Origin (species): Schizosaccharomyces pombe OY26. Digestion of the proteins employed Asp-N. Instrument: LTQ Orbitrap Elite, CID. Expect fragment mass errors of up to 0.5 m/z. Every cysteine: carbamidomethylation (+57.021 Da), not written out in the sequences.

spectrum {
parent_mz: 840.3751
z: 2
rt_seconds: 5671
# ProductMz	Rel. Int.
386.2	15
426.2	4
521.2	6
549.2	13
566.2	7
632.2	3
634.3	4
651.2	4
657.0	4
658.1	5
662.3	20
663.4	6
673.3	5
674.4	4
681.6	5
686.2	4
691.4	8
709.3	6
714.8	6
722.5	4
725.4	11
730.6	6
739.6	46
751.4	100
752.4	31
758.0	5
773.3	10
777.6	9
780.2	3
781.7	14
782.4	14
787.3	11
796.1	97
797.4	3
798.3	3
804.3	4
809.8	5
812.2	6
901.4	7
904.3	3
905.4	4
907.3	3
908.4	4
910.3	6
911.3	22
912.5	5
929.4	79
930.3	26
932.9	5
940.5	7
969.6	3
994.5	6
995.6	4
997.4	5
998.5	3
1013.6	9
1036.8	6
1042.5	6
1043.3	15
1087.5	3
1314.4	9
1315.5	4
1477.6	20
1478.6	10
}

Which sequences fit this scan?
DYFMESGVPCKYLA (prob. 99%)

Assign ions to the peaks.
y6 751.4, b13++ 796.1, b8 929.4, b12++ 739.6, y6 iso1 752.4, b8 iso1 930.3, b8-H2O 911.3, b12 1477.6, b12 iso1 1478.6, b6 773.3, b11 1314.4, a8 901.4, y9 994.5, b7-H2O 812.2, b8-H2O iso1 912.5, y9 iso1 995.6, b5 686.2, b11 iso1 1315.5, b3 426.2

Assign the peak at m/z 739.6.
The peak at m/z 739.6 is assigned to b12++, which represents the first 12 residues (DYFMESGVPCKY), charge 2+.